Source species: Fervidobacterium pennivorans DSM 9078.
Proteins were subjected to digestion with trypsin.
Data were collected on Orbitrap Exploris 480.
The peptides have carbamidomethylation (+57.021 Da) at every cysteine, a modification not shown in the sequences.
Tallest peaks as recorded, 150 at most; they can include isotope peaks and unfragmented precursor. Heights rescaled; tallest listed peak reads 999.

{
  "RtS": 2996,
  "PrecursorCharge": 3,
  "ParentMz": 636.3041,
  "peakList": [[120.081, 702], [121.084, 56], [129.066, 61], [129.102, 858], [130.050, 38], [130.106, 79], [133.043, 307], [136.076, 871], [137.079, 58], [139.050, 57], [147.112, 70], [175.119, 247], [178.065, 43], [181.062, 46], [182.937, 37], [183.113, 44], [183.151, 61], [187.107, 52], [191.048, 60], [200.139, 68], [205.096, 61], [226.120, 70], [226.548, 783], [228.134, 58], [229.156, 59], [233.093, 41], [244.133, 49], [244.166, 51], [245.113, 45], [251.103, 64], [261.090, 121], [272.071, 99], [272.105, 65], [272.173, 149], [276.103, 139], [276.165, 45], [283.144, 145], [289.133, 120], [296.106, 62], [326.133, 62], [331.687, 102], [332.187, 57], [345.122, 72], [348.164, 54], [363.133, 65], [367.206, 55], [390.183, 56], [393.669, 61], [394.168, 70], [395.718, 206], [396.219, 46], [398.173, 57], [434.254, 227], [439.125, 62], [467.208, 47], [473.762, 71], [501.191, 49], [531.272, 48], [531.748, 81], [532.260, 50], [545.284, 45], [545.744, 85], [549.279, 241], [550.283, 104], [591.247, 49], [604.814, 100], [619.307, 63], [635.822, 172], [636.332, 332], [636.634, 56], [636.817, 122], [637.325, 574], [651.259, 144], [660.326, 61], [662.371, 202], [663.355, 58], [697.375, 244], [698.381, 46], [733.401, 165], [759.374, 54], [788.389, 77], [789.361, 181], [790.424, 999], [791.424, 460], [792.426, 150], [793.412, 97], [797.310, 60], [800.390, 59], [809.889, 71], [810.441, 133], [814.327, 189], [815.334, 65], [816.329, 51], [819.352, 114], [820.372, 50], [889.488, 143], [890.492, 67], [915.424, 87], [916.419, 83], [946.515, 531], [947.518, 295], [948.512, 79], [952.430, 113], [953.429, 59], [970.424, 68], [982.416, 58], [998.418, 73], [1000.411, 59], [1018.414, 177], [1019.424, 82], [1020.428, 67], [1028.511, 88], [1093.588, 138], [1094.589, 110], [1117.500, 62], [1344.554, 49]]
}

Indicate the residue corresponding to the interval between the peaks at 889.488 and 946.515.
The separation is 57.027, consistent with glycine (G) at residue mass 57.021.

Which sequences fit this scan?
CKTTCYFGVGAIDKMR, probability 0.99

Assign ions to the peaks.
* 120.081 = imm F
* 121.084 = imm F iso1
* 129.066 = int. GA
* 133.043 = a1
* 136.076 = imm Y
* 137.079 = imm Y iso1
* 175.119 = y1
* 205.096 = int. FG
* 228.134 = int. VGA
* 272.105 = b2-NH3
* 289.133 = b2
* 326.133 = b5++
* 331.687 = y5++
* 332.187 = y5++ iso1
* 345.122 = int. TTC-H2O
* 363.133 = int. TTC
* 367.206 = y6++
* 390.183 = b3
* 395.718 = y7++
* 396.219 = y7++ iso1
* 434.254 = y3
* 473.762 = y9++
* 501.191 = b8-NH3++
* 531.272 = y4-H2O
* 532.260 = y4-NH3
* 549.279 = y4
* 550.283 = y4 iso1
* 651.259 = b5
* 662.371 = y5
* 733.401 = y6
* 759.374 = y13++
* 790.424 = y7
* 791.424 = y7 iso1
* 792.426 = y7 iso2
* 809.889 = y14++
* 814.327 = b6
* 815.334 = b6 iso1
* 889.488 = y8
* 890.492 = y8 iso1
* 946.515 = y9
* 947.518 = y9 iso1
* 1000.411 = b8-H2O
* 1018.414 = b8
* 1019.424 = b8 iso1
* 1020.428 = b8 iso2
* 1093.588 = y10
* 1094.589 = y10 iso1

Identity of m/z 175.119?
The signal at m/z 175.119 is annotated y1: the last residue (R), charge 1+.

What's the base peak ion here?
The ion observed at m/z 790.424 is y7. It represents the last 7 residues (GAIDKMR), charge 1+.

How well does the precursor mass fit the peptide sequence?
The calculated m/z comes out at 636.3039, for an error of +0.3 ppm.

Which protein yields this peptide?
Alcohol dehydrogenase, class IV (Ferpe_1767, H9UE77), residues 16 to 31.